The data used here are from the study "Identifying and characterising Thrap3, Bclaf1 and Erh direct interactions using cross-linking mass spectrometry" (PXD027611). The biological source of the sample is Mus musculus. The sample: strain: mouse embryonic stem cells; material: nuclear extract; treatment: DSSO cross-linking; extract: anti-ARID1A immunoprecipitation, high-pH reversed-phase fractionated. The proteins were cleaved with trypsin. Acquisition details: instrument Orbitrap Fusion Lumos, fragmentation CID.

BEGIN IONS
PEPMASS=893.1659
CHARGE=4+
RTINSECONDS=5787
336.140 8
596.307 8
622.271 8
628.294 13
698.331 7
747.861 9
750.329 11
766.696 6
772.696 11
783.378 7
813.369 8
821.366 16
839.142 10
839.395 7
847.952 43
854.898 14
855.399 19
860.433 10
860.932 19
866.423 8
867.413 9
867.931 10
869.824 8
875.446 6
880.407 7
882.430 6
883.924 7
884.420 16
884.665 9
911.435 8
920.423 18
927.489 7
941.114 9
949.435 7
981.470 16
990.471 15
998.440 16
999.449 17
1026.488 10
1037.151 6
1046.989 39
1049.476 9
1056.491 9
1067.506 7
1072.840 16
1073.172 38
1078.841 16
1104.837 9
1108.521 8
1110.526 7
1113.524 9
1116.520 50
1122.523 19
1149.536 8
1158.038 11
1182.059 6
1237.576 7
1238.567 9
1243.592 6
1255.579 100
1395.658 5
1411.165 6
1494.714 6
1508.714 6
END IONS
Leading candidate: VSAPPGSSAQQNMPPQMMGGPIQASAEVAQQGTMW, probable, 90%
Mods: none; Chemical formula: C150H237N43O50S4; Backbone bonds with an ion: 8 of 34; Protein match: AT-rich interactive domain-containing protein 1A (Arid1a, A2BH40); Position in protein: 1465-1499; Taxon: Mus musculus; Peptide ends: one end was not made by the enzyme
Interpreted peaks: 336.140: y2 | 622.271: y5 | 750.329: y6 | 821.366: y7 | 1049.476: y9 | 596.307: b7 | 882.430: b10 | 1255.579: b13 | 1237.576: b13-18 | 1238.567: b13-17